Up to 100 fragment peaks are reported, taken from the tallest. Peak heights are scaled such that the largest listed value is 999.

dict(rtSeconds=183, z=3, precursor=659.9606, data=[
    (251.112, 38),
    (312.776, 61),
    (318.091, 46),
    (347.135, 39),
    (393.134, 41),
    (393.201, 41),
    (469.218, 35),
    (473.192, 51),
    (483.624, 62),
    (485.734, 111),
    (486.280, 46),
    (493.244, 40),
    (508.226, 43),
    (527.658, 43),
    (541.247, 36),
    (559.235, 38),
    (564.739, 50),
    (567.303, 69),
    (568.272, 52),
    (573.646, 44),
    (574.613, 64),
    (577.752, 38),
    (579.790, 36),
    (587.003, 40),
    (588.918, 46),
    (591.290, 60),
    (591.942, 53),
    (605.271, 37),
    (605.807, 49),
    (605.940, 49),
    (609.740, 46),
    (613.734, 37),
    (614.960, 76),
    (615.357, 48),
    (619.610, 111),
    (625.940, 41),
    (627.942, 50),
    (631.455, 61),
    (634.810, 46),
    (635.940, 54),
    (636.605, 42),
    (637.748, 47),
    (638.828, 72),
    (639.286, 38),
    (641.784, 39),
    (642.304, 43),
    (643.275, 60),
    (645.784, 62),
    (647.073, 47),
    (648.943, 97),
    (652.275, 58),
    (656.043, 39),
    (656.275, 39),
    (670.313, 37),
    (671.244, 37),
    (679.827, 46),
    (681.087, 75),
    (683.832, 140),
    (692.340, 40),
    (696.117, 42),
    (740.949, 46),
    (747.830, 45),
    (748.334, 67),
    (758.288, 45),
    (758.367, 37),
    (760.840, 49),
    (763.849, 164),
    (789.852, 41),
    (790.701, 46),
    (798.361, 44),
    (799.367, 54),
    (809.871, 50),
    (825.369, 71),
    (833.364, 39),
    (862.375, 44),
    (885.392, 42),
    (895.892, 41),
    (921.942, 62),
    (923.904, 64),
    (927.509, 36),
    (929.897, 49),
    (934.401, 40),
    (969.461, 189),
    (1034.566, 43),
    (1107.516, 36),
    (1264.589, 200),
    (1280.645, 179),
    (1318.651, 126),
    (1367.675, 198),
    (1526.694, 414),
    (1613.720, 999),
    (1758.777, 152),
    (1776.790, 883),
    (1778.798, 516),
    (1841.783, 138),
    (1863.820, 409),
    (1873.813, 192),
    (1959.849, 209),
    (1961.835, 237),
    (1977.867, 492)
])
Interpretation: NSYSC[Carbamidomethyl]SVVHEGLHNHHT (almost certain, 99%)
Molecular formula: C82H120N28O28S | Precursor error: +2.6 ppm | Precursor neutral mass: 1976.860 Da | Specificity: one end was not made by the enzyme | Order not fixed by the main ion series: S6-V8, H9-G11, L12-H13, N14-H16
Labelled peaks: 508.226: y4, 758.367: y6, 541.247: y9++, 683.832: y12++, 1526.694: y13, 763.849: y13++, 1613.720: y14, 1776.790: y15, 1863.820: y16, 929.897: b16++, 798.361: y7-NH3, 1758.777: y15-H2O, 923.904: y16-NH3++, 347.135: b3-H2O, 1841.783: b16-NH3, 1977.867: prec

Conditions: Sampled organism(s): Saccharomyces cerevisiae. Conditions of this sample: genotype: wild type. Proteins were cut into peptides with trypsin.